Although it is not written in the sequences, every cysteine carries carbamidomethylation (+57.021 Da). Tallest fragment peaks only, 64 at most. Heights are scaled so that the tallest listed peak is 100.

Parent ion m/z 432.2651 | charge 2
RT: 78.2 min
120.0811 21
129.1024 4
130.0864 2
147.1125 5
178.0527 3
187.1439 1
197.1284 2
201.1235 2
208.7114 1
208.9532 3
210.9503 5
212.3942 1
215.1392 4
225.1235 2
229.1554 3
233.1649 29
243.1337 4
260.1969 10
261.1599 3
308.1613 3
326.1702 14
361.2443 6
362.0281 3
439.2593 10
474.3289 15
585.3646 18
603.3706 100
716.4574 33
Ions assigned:
120.08: F immonium
129.10: y1-H2O
130.09: y1-NH3
147.11: y1
187.14: internal LT-CO
197.13: internal LT-H2O
215.14: internal LT
225.12: internal IE-H2O
229.16: y4-NH3(2+)
233.16: a2
243.13: internal IE
260.20: y2
261.16: b2
361.24: y3
474.33: y4
585.36: y5-H2O
603.37: y5
716.46: y6
Likeliest peptide: FIELTLK (prob. 0.99)
PTMs: none
Calculated mass: 862.5164 Da
Mass error: -0.9 ppm
Cleavages seen: 6 of 6
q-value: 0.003
Precursor neutral mass: 862.516 Da
Residues whose order the peaks leave open: none

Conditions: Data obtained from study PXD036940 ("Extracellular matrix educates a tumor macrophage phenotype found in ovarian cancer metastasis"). The sample is from Homo sapiens. The sample: clinical group: ovarian cancer metastasis; extract: ECM enrichment, urea solubilization, trypsin digest. Proteolytic enzyme: trypsin. Acquisition instrument: Q Exactive.